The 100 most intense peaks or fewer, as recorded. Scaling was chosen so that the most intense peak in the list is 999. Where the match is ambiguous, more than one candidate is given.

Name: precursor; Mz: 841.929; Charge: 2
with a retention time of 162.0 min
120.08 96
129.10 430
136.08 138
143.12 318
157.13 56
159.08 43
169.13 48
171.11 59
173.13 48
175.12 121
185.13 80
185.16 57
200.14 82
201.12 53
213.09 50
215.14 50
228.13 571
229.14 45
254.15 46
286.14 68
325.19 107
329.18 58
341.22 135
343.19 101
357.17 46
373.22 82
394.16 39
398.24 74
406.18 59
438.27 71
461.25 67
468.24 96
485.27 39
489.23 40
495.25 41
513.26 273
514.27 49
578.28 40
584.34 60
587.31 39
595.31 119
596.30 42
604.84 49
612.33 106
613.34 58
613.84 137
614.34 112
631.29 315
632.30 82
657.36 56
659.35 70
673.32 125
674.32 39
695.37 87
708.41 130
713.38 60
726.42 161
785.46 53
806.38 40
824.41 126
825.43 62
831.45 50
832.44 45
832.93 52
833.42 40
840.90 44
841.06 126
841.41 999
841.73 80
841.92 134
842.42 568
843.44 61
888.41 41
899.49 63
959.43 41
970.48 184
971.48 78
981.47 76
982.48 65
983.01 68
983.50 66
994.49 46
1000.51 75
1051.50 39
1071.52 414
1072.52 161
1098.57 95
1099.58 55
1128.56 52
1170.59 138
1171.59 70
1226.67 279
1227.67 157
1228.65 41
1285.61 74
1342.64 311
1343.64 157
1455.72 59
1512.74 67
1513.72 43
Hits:
  [+57.0215]-LGIGDVTEPLPQAC[+57.0215]R (confidence 0.85)
Mods: carbamidomethylation on the N-terminus and carbamidomethylation on C14 | Elemental formula: C71H119N21O24S | Calculated monoisotopic mass: 1681.8458 Da | Bonds covered: 10 of 14 | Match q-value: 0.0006 | Order not fixed by the main ion series: E8-L10, P11-Q12, A13-C14
Peaks accounted for:
175.12: y1
406.18: y3
631.29: y5
970.48: y8
1071.52: y9
1170.59: y10
1285.61: y11
1342.64: y12
1455.72: y13
1512.74: y14
171.11: b1
228.13: b2
341.22: b3
513.26: b5
612.33: b6
713.38: b7
495.25: b5-18
695.37: b7-18
824.41: b8-18
143.12: a1
200.14: a2
485.27: a5
584.34: a6
833.42: prec-17^2+
841.92: prec^2+
173.13: internal VT-28
201.12: internal VT
286.14: internal IGD
229.14: b2 13C
514.27: b5 13C
613.34: b6 13C
632.30: y5 13C
971.48: y8 13C
1072.52: y9 13C
1171.59: y10 13C
1343.64: y12 13C

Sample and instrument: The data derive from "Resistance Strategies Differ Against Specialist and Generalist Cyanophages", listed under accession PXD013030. Proteins extracted in 2% SDC with sonication, reduced, alkylated and digested twice with trypsin, desalted on C18 tips; label-free reverse-phase nanoLC (180 min gradient) on a Q Exactive Plus, positive mode, top-10 HCD. Sample conditions: organism: Synechococcus; treatment: cyanophage infection. Enzyme used for proteolysis: trypsin. Fragmentation by HCD.